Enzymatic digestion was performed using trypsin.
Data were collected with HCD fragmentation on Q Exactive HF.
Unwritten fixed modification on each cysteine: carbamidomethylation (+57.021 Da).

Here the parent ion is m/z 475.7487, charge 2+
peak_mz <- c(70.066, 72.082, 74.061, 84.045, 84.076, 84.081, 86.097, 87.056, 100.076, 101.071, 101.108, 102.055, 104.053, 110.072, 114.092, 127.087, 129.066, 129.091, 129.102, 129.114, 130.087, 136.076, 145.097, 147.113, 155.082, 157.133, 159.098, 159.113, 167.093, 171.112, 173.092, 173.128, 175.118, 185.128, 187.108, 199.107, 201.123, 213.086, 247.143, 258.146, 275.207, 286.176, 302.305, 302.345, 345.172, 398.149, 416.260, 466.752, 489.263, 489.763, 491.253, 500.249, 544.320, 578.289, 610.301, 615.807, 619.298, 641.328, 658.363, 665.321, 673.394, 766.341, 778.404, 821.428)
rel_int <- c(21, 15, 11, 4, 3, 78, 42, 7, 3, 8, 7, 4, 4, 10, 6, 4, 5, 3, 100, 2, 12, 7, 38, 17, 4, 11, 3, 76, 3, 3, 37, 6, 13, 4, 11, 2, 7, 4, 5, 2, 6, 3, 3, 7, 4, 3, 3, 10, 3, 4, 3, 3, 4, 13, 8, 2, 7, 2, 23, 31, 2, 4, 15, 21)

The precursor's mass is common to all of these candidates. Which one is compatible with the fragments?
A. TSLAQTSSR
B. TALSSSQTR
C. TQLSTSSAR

Selected: B, TALSSSQTR. Number of matched b and y ions: 2 for A, 7 for B and 1 for C.

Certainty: confident, 99%
Matched peaks: 175.118 (y(1)), 491.253 (y(4)), 578.289 (y(5)), 665.321 (y(6)), 778.404 (y(7)), 173.092 (b(2)), 286.176 (b(3)), 155.082 (b(2)-H2O), 74.061 (a(1)), 145.097 (a(2)), 84.045 (imm Q-NH3), 86.097 (imm L/I), 101.071 (imm Q), 129.114 (imm R)
Probable co-eluting peptide: KYNQQLR, charge 2, m/z 475.26; its peaks: 416.260 (y(3)), 544.320 (y(4)), 658.363 (y(5)), 821.428 (y(6))